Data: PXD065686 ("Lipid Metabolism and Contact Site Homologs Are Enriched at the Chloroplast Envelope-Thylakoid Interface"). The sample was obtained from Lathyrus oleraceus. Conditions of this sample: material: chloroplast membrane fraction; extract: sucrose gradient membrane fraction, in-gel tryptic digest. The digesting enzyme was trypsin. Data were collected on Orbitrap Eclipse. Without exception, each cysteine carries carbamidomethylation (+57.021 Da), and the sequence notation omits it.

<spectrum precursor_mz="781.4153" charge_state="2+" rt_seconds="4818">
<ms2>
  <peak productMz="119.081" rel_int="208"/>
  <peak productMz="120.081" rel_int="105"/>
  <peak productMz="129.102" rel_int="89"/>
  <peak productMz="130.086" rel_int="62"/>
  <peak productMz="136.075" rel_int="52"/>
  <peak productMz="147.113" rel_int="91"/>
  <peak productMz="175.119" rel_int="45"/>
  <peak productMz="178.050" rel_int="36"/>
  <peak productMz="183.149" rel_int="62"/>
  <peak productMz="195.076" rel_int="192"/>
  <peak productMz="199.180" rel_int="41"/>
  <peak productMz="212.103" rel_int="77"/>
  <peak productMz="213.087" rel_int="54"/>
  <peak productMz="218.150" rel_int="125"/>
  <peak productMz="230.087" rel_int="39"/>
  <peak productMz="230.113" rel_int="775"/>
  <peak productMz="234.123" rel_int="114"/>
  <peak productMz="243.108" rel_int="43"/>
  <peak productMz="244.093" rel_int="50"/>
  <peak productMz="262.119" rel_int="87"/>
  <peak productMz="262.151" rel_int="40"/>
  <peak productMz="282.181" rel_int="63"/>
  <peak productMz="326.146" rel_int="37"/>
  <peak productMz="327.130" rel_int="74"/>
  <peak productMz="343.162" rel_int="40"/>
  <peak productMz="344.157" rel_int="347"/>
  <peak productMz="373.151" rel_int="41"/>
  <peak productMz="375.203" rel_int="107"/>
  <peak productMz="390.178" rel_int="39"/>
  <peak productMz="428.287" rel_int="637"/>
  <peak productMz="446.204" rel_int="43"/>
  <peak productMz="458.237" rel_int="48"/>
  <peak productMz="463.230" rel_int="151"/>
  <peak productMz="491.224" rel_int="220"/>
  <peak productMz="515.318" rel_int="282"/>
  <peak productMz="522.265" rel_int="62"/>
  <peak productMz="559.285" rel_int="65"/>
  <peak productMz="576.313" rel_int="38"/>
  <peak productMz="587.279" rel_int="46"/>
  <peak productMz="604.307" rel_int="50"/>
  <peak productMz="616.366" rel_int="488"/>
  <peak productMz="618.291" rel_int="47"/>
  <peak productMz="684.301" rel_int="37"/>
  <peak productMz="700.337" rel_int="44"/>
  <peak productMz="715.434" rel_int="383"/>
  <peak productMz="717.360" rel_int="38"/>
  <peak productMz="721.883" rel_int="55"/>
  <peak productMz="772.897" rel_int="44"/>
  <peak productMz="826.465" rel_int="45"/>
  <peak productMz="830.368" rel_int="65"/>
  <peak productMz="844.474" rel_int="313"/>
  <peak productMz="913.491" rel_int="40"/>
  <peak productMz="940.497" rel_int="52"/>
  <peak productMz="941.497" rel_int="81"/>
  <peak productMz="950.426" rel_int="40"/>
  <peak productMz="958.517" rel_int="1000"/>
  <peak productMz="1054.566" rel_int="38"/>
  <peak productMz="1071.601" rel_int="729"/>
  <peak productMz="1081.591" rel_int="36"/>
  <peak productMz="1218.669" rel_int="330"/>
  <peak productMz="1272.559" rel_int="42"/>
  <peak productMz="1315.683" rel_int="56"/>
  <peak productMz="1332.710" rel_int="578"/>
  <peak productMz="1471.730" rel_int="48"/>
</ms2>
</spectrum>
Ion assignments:
y9: 958.517
b2: 230.113
y10: 1071.601
y4: 428.287
y12: 1332.710
y6: 616.366
y7: 715.434
b3: 344.157
y11: 1218.669
y8: 844.474
y5: 515.318
b4: 491.224
a4: 463.230
y2: 218.150
internal NF-CO: 234.123
internal NFL: 375.203
imm(F): 120.081
y1: 147.113
y1-H2O: 129.102
internal NF: 262.119
y9-NH3: 941.497
b2-H2O: 212.103
b3-NH3: 327.130
b7-NH3: 830.368
internal PLA: 282.181
y1-NH3: 130.086
y12-NH3: 1315.683
y13-H2O++: 721.883
b2-NH3: 213.087
internal NE: 244.093
b5: 604.307
b5-NH3: 587.279
y8-H2O: 826.465
prec-NH3++: 772.897
b6-H2O: 700.337
internal QN: 243.108
internal NEV: 343.162
internal QNF: 390.178
y10-NH3: 1054.566
a5: 576.313
b3-H2O: 326.146
Rank 1: TQNFLNEVTSPLAK (prob. 0.99)
Formula: C69H112N18O23
Calculated monoisotopic mass: 1560.8148 Da
Bonds covered: 11 of 13
Protein match: Uncharacterized protein (KIW84_015818, A0A9D5H117)
Position in protein: 64-77